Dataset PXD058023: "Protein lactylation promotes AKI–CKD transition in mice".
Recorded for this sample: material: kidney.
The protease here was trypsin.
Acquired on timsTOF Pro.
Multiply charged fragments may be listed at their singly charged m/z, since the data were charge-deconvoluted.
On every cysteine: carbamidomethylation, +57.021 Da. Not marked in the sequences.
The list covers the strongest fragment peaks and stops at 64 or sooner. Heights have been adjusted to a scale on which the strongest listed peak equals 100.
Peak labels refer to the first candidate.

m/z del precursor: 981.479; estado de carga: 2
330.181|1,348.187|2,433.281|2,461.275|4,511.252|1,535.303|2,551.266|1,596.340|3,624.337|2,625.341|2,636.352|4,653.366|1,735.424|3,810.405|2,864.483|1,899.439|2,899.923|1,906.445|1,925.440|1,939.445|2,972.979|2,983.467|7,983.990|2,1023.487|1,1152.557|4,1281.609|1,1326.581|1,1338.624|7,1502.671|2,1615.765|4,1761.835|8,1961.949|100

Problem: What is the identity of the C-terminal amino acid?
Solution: It is lysine (K).

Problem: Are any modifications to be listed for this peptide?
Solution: No modification to report.

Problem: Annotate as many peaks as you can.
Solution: {"y5+": 535.303, "y6+ +T": 636.352, "y7+ +V": 735.424, "y10+ +ECQ": 1152.557, "y11+ +E": 1281.609, "y12+ +G": 1338.624, "y15+ +FIY": 1761.835, "b3+ +LSF": 348.187, "b4+ +I": 461.275, "b5+ +Y": 624.337, "b7+ +GE": 810.405, "b8+ +E": 939.445, "b11+ +CQV": 1326.581, "b3-H2O+": 330.181, "a4+": 433.281, "a5+": 596.340, "parent-NH3++": 972.979, "parent+": 1961.949, "internal-SFIY": 511.252}

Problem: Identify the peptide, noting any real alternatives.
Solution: LSFIYGEECQVTSTTVK, probability 0.99

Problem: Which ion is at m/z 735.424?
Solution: m/z: 735.424 | Ion: y7+ | Description: the last 7 residues (VTSTTVK), charge 1+

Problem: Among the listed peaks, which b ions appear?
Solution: b3, b4, b5, b7, b8 and b11.

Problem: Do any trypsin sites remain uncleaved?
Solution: No.